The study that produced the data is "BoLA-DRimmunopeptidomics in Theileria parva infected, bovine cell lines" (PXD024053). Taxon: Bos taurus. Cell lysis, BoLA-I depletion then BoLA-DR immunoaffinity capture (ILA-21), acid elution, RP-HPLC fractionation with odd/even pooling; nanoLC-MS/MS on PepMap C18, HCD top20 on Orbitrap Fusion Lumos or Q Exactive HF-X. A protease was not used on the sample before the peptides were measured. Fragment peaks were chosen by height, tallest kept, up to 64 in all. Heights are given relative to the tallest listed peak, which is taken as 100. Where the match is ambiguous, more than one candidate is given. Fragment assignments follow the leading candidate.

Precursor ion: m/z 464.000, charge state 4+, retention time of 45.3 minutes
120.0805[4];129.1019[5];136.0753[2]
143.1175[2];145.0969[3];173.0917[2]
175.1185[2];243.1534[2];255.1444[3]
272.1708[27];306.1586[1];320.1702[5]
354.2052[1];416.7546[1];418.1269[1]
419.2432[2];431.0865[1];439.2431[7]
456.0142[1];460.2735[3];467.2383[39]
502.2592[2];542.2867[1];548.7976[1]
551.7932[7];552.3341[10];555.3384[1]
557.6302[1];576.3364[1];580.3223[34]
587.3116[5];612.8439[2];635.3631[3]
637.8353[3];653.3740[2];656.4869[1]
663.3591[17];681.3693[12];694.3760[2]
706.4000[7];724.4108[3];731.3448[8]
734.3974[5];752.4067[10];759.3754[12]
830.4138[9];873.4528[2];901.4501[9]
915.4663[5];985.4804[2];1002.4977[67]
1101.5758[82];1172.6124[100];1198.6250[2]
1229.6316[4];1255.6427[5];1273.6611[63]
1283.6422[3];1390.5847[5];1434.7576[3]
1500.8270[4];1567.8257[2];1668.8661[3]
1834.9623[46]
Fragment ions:
175.1185 → y1 +R
272.1708 → y2 +P
759.3754 → y7
1101.5758 → y10 +VSR
1172.6124 → y11 +A
1273.6611 → y12 +T
320.1702 → b2 +RY
467.2383 → b3 +F
580.3223 → b4 +L
681.3693 → b5 +T
752.4067 → b6 +A
255.1444 → y2-NH3
985.4804 → y9-NH3
542.2867 → y10-H2O(2+)
1255.6427 → y12-H2O
663.3591 → b5-H2O
734.3974 → b6-H2O
1434.7576 → b13-H2O
439.2431 → a3
653.3740 → a5
724.4108 → a6
145.0969 → int. TA-CO
173.0917 → int. TA
120.0805 → immonium F
136.0753 → immonium Y
ID: RYFLTAVSRPGFGEPR
How sure: 99%
Close rivals: none found
Modifications: none; Elemental formula: C85H129N25O22; Calculated monoisotopic mass: 1851.9744 Da; Bonds covered: 8 of 15; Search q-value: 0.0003; Residues the ladder does not order: R1-Y2, V7-R9, P10-E14